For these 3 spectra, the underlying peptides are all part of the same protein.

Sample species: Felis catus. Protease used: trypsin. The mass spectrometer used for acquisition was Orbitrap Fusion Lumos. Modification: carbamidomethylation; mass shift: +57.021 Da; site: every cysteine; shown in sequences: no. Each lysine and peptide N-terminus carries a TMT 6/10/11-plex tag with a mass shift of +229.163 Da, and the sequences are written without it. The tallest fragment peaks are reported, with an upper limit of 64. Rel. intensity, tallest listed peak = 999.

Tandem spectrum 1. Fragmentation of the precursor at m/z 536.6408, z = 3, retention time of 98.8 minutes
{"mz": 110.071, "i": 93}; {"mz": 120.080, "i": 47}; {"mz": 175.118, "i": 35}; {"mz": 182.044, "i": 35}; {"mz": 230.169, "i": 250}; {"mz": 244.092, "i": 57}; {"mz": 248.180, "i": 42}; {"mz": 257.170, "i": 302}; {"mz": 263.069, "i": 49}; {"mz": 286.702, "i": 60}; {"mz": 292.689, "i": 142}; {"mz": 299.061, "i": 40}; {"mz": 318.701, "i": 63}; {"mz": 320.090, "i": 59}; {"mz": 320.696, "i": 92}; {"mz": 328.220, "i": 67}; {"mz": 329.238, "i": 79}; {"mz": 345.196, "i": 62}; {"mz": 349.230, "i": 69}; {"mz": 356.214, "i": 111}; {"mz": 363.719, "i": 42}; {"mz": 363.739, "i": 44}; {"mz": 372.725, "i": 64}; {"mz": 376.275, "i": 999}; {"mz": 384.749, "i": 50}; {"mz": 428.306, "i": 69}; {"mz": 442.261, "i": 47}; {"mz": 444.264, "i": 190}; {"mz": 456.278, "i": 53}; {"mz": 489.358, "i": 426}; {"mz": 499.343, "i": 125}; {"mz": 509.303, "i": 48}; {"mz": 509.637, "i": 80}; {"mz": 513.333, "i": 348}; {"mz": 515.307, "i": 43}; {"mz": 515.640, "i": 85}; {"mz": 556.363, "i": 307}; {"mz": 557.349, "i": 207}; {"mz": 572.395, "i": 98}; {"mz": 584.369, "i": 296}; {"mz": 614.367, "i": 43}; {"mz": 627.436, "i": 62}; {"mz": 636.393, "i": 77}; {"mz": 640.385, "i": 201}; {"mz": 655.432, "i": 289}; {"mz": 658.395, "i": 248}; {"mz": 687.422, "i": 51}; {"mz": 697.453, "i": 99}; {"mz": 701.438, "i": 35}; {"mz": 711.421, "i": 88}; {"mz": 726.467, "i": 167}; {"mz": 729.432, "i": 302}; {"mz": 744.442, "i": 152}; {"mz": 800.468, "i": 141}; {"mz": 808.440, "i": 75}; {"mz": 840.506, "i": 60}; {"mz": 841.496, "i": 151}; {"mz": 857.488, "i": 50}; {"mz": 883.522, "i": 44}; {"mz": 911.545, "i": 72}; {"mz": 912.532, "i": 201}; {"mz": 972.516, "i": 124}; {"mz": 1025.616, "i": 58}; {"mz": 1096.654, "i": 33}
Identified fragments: 376.275 y1 +K, 489.358 y2 +L, 636.393 y3 +M[Oxidation], 318.701 y3^2, 808.440 y5 +GD, 345.196 b1 +D, 444.264 b2 +V, 557.349 b3 +I, 658.395 b4 +T, 729.432 b5 +A, 800.468 b6 +A, 857.488 b7 +G, 972.516 b8 +D, 572.395 y3-CH4SO, 286.702 y3-CH4SO^2, 687.422 y4-CH4SO, 744.442 y5-CH4SO, 640.385 b4-H2O, 711.421 b5-H2O, 701.438 a5, 515.307 p-CH4SO^3, 244.092 internal AGD, 320.090 internal GDM[Oxidation], 230.169 tag ion
Candidate: DVITAAGDM[Oxidation]LK, 99%

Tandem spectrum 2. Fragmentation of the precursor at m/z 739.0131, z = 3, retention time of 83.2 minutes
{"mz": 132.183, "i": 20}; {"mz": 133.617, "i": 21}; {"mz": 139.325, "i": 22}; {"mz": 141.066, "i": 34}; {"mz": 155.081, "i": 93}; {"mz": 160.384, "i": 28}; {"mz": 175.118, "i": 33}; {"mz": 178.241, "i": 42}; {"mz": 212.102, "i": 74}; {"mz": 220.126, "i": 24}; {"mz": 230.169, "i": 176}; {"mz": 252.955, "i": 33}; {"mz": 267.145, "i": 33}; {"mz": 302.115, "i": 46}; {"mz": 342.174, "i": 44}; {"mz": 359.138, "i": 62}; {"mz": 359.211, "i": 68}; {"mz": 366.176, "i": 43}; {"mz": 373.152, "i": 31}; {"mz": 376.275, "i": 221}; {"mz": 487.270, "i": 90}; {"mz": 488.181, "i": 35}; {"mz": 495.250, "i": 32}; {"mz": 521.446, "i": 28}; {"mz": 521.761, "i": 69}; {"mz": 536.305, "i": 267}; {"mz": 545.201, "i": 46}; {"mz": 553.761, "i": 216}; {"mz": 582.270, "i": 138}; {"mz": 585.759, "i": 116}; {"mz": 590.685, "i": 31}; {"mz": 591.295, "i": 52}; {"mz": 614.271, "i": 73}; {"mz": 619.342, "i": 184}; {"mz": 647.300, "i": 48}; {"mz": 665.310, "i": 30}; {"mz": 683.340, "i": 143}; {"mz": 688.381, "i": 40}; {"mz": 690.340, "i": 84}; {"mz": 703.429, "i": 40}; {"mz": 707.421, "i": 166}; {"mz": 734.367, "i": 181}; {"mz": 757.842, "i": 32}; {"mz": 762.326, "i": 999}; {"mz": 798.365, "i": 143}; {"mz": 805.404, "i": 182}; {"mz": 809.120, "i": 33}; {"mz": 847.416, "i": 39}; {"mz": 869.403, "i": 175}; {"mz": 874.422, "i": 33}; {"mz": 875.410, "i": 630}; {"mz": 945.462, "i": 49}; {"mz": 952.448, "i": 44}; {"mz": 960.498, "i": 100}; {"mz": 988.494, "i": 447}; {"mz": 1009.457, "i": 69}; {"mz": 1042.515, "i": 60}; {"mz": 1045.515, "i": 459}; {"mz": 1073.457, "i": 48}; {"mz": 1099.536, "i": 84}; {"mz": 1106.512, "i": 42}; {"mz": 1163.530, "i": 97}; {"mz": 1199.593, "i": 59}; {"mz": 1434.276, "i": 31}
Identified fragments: 376.275 y1 +K, 536.305 y2 +C, 683.340 y3 +M[Oxidation], 342.174 y3^2, 798.365 y4 +D, 869.403 y5 +A, 1073.457 y7 +GM[Oxidation], 585.759 y8^2 +P, 614.271 y9^2 +G, 359.211 b1 +E, 487.270 b2 +Q, 647.300 b3 +C, 762.326 b4 +D, 875.410 b5 +L, 988.494 b6 +L, 1045.515 b7 +G, 1199.593 b9 +PG, 619.342 y3-CH4SO, 734.367 y4-CH4SO, 805.404 y5-CH4SO, 1009.457 y7-CH4SO, 1106.512 y8-CH4SO, 553.761 y8-CH4SO^2, 1163.530 y9-CH4SO, 582.270 y9-CH4SO^2, 847.416 a5, 960.498 a6, 155.081 internal GP, 212.102 internal GPG, 302.115 internal PGM[Oxidation], 359.138 internal GPGM[Oxidation], 373.152 internal PGM[Oxidation]A, 488.181 internal PGM[Oxidation]AD, 230.169 tag ion
Candidate: EQCDLLGPGM[Oxidation]ADM[Oxidation]CK, 99%

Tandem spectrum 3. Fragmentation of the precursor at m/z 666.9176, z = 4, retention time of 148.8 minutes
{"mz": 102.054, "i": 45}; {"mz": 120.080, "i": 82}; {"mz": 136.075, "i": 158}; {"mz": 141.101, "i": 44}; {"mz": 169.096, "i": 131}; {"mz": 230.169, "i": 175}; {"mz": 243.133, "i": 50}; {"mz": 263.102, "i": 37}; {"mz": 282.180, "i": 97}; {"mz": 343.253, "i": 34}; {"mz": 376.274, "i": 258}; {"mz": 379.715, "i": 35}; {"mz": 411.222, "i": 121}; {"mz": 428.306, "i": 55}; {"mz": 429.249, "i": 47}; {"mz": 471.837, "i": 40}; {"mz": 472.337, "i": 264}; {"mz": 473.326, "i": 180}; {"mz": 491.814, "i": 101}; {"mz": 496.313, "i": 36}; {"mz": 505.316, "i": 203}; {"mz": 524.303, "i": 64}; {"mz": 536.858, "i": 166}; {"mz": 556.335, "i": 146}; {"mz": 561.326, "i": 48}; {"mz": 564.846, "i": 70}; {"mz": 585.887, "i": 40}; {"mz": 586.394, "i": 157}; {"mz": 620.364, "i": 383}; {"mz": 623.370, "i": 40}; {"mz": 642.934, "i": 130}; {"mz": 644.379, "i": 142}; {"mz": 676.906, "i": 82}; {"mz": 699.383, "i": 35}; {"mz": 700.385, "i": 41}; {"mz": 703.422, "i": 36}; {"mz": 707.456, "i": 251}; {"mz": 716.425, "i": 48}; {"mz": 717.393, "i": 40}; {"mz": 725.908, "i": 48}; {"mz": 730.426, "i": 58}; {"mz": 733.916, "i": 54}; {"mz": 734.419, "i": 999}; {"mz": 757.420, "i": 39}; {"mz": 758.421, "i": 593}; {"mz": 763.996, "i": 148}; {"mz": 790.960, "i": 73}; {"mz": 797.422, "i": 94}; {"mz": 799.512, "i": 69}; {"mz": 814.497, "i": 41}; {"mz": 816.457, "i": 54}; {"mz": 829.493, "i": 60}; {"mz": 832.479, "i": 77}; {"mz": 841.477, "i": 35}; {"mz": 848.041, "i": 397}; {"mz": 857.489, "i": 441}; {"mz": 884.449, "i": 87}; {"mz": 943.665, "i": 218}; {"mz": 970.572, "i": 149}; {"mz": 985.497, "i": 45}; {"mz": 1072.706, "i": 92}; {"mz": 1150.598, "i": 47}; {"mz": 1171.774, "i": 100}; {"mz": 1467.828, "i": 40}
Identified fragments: 376.274 y1 +K, 943.665 y4 +PIK, 472.337 y4^2, 1072.706 y5 +E, 536.858 y5^2, 1171.774 y6 +V, 586.394 y6^2, 642.934 y7^2 +L, 707.456 y8^2 +E, 763.996 y9^2 +L, 799.512 y10^2 +A, 848.041 y11^2 +P, 428.306 b2 +VV, 644.379 b4 +SE, 758.421 b5 +N, 857.489 b6 +V, 970.572 b7 +I, 730.426 a5, 829.493 a6, 141.101 internal PA-CO, 169.096 internal PA, 243.133 internal LE, 282.180 internal IPA, 411.222 internal PALE, 524.303 internal PALEL, 623.370 internal PALELV, 102.054 imm(E), 230.169 tag ion
Candidate: VVSENVIPALELVEPIKK, 99%

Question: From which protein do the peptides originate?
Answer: Prosaposin (PSAP, A0ABI7YHN0).

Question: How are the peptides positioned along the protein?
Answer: DVITAAGDMLK (115-125), EQCDLLGPGMADMCK (275-289), VVSENVIPALELVEPIKK (334-351).

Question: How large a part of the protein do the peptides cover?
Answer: 8% (44 of 571 residues).